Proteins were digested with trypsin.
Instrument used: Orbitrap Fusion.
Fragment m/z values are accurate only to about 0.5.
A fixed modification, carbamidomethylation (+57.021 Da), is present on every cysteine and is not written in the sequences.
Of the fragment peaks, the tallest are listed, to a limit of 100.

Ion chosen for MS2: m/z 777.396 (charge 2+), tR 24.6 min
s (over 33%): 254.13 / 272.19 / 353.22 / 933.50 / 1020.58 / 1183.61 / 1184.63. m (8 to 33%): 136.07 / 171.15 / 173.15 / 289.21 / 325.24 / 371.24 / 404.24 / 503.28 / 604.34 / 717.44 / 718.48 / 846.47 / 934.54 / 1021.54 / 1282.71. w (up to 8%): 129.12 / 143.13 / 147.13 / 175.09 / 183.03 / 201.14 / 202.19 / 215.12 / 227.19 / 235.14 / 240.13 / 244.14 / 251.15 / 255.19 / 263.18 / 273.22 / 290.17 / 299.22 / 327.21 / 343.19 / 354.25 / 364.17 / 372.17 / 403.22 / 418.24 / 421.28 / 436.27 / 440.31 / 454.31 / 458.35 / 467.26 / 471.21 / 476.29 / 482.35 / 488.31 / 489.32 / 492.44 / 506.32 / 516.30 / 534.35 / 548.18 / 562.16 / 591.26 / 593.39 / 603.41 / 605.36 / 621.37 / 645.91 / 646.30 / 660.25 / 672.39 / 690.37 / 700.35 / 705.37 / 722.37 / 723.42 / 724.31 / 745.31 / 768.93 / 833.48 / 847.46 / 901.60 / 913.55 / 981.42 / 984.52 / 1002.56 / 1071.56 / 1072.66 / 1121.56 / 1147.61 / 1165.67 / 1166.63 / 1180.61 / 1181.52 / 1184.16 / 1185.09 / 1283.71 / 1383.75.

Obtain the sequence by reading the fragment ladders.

The 2+ precursor at m/z 777.396 corresponds to a neutral mass of 1552.777 Da.

y series from the C-terminal end, starting value H2O + H+ (19.018):
y1 175.09: +156.07 = R
y2 289.21: +114.12 = N
y3 404.24: +115.03 = D
y4 503.28: +99.04 = V
y5 604.34: +101.06 = T
y6 717.44: +113.10 = L/I
y7 846.47: +129.03 = E
y8 933.50: +87.03 = S
y9 1020.58: +87.08 = S
y10 1183.61: +163.03 = Y
y11 1282.71: +99.10 = V
y12 1383.75: +101.04 = T
Remaining mass between the last y ion and MH+: 170.03 = a gap (could be A + V, or G + L/I, in either order)

We read the b series from the N-terminus, starting from a proton (1.007):
b2 171.15: +170.14 = a gap (could be A + V, or G + L/I, in either order)
b3 272.19: +101.04 = T
b4 371.24: +99.05 = V
b5 534.35: +163.11 = Y
b6 621.37: +87.02 = S

That gives [170.14 Da]TVYSSELTVDNR; these steps do not settle the rest. Mass does not tell L from I, so L stands for either.

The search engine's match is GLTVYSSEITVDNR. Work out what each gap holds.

- GL: calculated 170.106, observed 170.14
Total: 1552.773 Da calculated, 1552.777 Da from the precursor.

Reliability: confident
Ions assigned: y1 175.09, y2 289.21, y3 404.24, y4 503.28, y5 604.34, y6 717.44, y7 846.47, y8 933.50, y9 1020.58, y10 1183.61, y11 1282.71, y12 1383.75, b2 171.15, b3 272.19, b4 371.24, b5 534.35, b6 621.37, y6-17 700.35, y9-18 1002.56, y10-18 1165.67, b3-18 254.13, b4-18 353.22, b5-18 516.30, b6-18 603.41, b7-18 690.37, a2 143.13, a3 244.14, a4 343.19, a5 506.32, a6 593.39, imm. Y 136.07, y5+i 605.36, y6+i 718.48, y7+i 847.46, y8+i 934.54, y9+i 1021.54, y11+i 1283.71